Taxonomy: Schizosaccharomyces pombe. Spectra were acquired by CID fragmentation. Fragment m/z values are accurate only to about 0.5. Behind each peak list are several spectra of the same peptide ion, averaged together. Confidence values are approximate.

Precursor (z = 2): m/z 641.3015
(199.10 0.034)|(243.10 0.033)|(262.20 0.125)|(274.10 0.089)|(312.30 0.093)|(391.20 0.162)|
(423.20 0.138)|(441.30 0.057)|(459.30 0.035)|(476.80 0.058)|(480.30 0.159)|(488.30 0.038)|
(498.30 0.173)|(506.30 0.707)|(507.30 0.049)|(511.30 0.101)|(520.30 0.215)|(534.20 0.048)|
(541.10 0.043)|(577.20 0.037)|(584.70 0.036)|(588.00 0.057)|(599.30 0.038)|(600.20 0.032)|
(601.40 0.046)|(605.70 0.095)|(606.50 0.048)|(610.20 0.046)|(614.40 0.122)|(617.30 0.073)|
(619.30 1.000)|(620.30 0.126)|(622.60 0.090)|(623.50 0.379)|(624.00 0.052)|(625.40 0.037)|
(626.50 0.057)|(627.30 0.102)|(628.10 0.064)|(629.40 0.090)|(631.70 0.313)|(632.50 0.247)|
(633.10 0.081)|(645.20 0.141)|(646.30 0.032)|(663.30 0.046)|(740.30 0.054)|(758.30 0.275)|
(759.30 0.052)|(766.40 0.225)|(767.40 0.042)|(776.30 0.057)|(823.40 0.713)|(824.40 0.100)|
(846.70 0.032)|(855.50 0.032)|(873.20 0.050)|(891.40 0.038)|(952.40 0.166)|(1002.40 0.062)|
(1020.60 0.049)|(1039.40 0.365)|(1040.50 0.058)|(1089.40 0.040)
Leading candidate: ELSEGFLDESR, confident, 99%
Formula: C54H84N14O22
Share of listed intensity explained: 65%
Bond coverage: 8 of 10
Protein match: Mitochondrial genome maintenance protein mgm101 (mgm101, O14354)
Species: Schizosaccharomyces pombe
Fragment ions: 243.10 is b2, 262.20 is y2, 312.30 is b3-H2O, 391.20 is y3, 441.30 is b4-H2O, 459.30 is b4, 476.80 is y8++, 498.30 is b5-H2O, 506.30 is y4, 507.30 is y4 13C, 511.30 is y9-H2O++, 520.30 is y9++, 619.30 is y5, 620.30 is y5 13C, 645.20 is b6-H2O, 646.30 is b6-H2O 13C, 663.30 is b6, 758.30 is b7-H2O, 759.30 is b7-H2O 13C, 766.40 is y6, 767.40 is y6 13C, 776.30 is b7, 823.40 is y7, 824.40 is y7 13C, 891.40 is b8, 952.40 is y8, 1002.40 is b9-H2O, 1020.60 is b9, 1039.40 is y9, 1040.50 is y9 13C, 1089.40 is b10-H2O